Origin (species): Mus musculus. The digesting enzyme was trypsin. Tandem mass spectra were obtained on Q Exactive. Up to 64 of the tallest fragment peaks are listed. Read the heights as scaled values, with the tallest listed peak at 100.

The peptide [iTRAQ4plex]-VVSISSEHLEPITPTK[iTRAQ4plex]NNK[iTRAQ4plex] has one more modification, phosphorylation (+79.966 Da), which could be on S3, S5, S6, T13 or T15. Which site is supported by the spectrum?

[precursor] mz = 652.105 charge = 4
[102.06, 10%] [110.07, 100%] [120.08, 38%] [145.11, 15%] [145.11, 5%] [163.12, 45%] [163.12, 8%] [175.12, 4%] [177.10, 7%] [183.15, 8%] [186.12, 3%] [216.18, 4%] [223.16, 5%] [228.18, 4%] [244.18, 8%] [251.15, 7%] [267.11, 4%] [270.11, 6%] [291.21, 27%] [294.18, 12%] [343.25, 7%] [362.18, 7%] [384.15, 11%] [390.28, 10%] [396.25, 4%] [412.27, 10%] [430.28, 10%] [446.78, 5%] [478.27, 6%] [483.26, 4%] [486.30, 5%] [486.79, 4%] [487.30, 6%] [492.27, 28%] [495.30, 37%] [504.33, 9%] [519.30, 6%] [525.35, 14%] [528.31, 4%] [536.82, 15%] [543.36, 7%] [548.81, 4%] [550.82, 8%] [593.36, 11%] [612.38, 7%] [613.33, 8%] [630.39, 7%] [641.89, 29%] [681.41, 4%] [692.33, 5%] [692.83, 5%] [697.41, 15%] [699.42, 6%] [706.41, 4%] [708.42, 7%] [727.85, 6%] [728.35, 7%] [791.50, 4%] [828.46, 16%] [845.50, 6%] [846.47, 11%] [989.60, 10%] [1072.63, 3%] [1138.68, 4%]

T13 is the modified position, so the peptide reads [iTRAQ4plex]-VVSISSEHLEPIT[Phospho]PTK[iTRAQ4plex]NNK[iTRAQ4plex]. Supporting ion data: y5^2 at 446.78, y6^2 at 495.30 and y6 at 989.60. Fit: T13, not T15. Agreement with b8^2 at 492.27, b10^2 at 613.33 and b7 at 846.47 is found for T13 but not for S6. Judged by b8^2 at 492.27, b10^2 at 613.33 and b7 at 846.47, the fit is to T13 and not to S5.

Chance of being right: 99%
Assignments: 110.07 (Imm-H), 495.30 (y6^2), 641.89 (y9-H3PO4^2), 492.27 (b8^2), 291.21 (y1), 828.46 (b7-H2O), 536.82 (y7-H3PO4^2), 145.11 (cleaved tag), 525.35 (b4-H2O), 593.36 (y8-H3PO4^2), 846.47 (b7), 989.60 (y6), 430.28 (b3), 102.06 (Imm-E), 412.27 (b3-H2O), 244.18 (b1), 613.33 (b10^2), 543.36 (b4), 343.25 (b2), 630.39 (b5), 251.15 (internal HL), 612.38 (b5-H2O), 519.30 (y3), 699.42 (b6-H2O), 223.16 (internal HL-CO), 486.30 (y6-H2O^2), 446.78 (y5^2), 216.18 (a1), 396.25 (y4^2), 706.41 (y10-H3PO4^2), 483.26 (b8-H2O^2), 267.11 (internal EH), 548.81 (b9^2), 791.50 (y4), 486.79 (y6-NH3^2), 1072.63 (y7-H3PO4)